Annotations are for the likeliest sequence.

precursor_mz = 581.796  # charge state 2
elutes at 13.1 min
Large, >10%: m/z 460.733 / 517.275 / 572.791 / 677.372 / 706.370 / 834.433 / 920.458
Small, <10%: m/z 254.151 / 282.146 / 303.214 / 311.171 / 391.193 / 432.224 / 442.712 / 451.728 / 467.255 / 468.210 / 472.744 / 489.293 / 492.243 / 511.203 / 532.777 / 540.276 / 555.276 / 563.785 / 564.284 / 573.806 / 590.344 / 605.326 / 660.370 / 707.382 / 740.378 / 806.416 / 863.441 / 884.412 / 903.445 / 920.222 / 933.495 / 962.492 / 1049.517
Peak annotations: 282.146 b3-H2O, 303.214 y2, 432.224 y7++, 451.728 y8-H2O++, 460.733 y8++, 468.210 b5-H2O, 489.293 y3, 517.275 y9++, 572.791 p-H2O++, 590.344 y4, 677.372 y5, 806.416 y6, 863.441 y7, 920.458 y8
Matches: {"ELGGESTWKR": 0.99}
Modifications: none
Elemental formula: C50H79N15O17
Cleavages seen: 8 of 9
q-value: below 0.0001
Species: Myxococcus xanthus
Precursor neutral mass: 1161.577 Da

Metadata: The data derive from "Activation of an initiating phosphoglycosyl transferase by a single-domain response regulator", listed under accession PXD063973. Origin (species): Myxococcus xanthus DK 1622. The protein sample was treated with trypsin for digestion. Fragmentation was carried out by HCD, with Orbitrap Exploris 480 as the instrument.